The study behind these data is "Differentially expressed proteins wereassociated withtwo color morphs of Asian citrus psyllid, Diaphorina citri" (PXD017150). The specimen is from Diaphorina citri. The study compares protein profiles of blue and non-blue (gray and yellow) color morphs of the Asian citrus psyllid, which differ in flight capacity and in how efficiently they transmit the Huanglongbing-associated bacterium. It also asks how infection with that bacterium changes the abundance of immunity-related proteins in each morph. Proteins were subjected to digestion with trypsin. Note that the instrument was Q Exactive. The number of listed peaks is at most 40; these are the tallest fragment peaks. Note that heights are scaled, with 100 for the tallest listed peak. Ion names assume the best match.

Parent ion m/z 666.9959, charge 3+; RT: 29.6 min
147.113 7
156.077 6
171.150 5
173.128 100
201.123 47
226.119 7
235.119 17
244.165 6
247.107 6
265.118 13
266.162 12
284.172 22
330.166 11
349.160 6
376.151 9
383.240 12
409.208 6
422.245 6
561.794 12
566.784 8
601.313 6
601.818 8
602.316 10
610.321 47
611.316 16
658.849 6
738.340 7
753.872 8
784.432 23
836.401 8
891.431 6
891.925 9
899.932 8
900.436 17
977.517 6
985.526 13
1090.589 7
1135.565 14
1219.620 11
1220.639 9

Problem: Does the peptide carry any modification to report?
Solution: No.

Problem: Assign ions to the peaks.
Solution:
  147.113 y1
  284.172 y2
  383.240 y3
  985.526 y9
  561.794 y10(2+)
  610.321 y11(2+)
  753.872 y14(2+)
  899.932 y16(2+)
  201.123 b2
  330.166 b3
  266.162 y2-H2O
  173.128 a2
  235.119 PH internal
  247.107 YT-H2O internal
  265.118 YT internal
  349.160 PHN internal

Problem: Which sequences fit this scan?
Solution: TVEYTADPHNGFNAVVHK (very high)